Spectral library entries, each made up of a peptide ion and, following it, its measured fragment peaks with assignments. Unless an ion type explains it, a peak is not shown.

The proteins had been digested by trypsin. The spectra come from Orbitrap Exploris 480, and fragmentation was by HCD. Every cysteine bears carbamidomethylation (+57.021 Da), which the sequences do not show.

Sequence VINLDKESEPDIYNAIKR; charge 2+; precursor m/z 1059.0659
136.075 74 imm Y
175.118 316 y1+
185.163 184 a2+
200.138 90 internal IN-CO
213.158 208 b2+
228.133 234 internal IN
244.127 70 internal DK
303.210 77 y2+
327.201 531 b3+
343.159 147 internal NLD
412.290 67 a4+
440.282 86 b4+
555.311 141 b5+
601.376 52 y5+
764.439 126 y6+
781.908 230 y13++
794.439 68 b7-H2O+
812.445 211 b7+
839.421 62 y14++
877.521 259 y7+
895.960 67 y15++
896.463 96 y15++ isotope
899.476 87 b8+
944.474 72 y16-NH3++
952.983 192 y16++
992.540 40 y8+
1009.524 67 y17++
1010.511 134 b9-H2O+
1028.517 198 b9+
1050.061 149 precursor-H2O++
1050.550 270 precursor-NH3++
1089.597 999 y9+
1218.639 197 y10+
1305.670 568 y11+
1416.700 72 y12-H2O+
1417.683 63 y12-NH3+
1434.714 468 y12+
1562.805 211 y13+
1677.843 257 y14+
Assignment confidence: 0.99

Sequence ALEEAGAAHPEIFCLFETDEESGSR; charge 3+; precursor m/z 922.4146
110.070 257 imm H
120.080 999 imm F
133.042 243 imm C(cam)
157.132 855 a2+
175.118 358 y1+
185.127 760 b2+
259.090 134 internal EE
314.168 185 b3+
340.184 136 internal PEI
406.202 164 y4+
443.210 136 b4+
535.243 181 y5+
664.280 337 y6+
779.312 282 y7+
850.398 154 b9+
880.356 635 y8+
1009.389 597 y9+
1126.508 161 y20++
1156.455 720 y10+
1269.543 275 y11+
1336.647 137 b13+
1429.598 140 y12+
1496.675 160 b14+
1915.832 286 y16+
Assignment confidence: 0.99

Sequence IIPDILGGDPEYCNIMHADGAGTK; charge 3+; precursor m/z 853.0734
110.070 144 imm H
129.101 795 y1-H2O+
130.085 157 y1-NH3+
133.042 145 imm C(cam)
136.075 714 imm Y
147.111 302 y1+
199.179 657 a2+
227.173 257 b2+
228.133 192 internal LGG
244.090 148 internal ADG
326.169 999 internal IPD
343.158 142 internal LGGD
433.238 211 y5+
439.249 200 b4+
619.306 184 y7+
756.356 251 y8+
832.356 670 y15++
887.397 293 y9+
946.891 369 y18++
1000.492 153 y10+
1003.434 242 y19++
1114.517 188 y11+
1274.565 208 y12+
1663.720 160 y15+
Assignment confidence: 0.99

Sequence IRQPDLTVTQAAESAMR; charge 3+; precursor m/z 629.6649
158.091 164 y1-NH3+
175.118 808 y1+
403.725 194 b7-H2O++
412.731 197 b7++
464.225 395 y4+
610.326 417 b5+
664.303 920 y6+
723.409 341 b6+
735.339 999 y7+
806.445 589 b7-H2O+
824.456 598 b7+
863.398 458 y8+
895.532 277 a8+
923.526 377 b8+
964.445 521 y9+
Assignment confidence: 0.99